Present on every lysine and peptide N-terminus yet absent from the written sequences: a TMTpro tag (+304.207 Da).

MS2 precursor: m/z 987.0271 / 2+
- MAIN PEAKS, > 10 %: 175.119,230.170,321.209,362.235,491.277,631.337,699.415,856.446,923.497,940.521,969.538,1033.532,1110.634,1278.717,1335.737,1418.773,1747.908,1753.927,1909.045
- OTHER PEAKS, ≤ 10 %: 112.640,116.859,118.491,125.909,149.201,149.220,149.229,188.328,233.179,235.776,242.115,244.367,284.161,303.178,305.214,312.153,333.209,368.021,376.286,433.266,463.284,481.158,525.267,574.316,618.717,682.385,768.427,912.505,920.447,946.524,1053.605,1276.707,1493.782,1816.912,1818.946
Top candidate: GEM(ox)GPAGIP(ox)GAP(ox)GLIGAR 0.70 / something else 0.30
Neutral mass: 1972.040 Da
Peak labels: 940.521 (y10), 1335.737 (y15), 699.415 (y7), 856.446 (b7-CH4SO), 969.538 (b8-CH4SO), 491.277 (b2), 1418.773 (y16-CH4SO), 1033.532 (b8), 1278.717 (y14), 923.497 (y10-NH3), 362.235 (b1), 1110.634 (y12), 631.337 (b4-CH4SO), 175.119 (y1), 463.284 (a2), 920.447 (b7), 303.178 (y3), 305.214 (tag ion), 574.316 (b3-CH4SO), 1493.782 (b14-CH4SO), 682.385 (y7-NH3), 525.267 (int(P(ox)GAP(ox)GL)), 1053.605 (y11), 284.161 (int(GIP(ox))), 242.115 (int(P(ox)GA))

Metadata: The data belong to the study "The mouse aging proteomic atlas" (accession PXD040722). The sample was taken from Mus musculus. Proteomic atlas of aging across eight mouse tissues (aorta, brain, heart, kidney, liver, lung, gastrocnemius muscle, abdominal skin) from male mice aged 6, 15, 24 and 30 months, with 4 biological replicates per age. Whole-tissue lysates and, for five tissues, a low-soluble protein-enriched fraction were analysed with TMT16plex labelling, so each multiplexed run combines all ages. Conditions of this sample: strain: C57BL/6J; genotype: wild type; mixed in run: ages 6, 15, 24 and 30 months. Cleaved with trypsin. These spectra were measured on Orbitrap Fusion Lumos.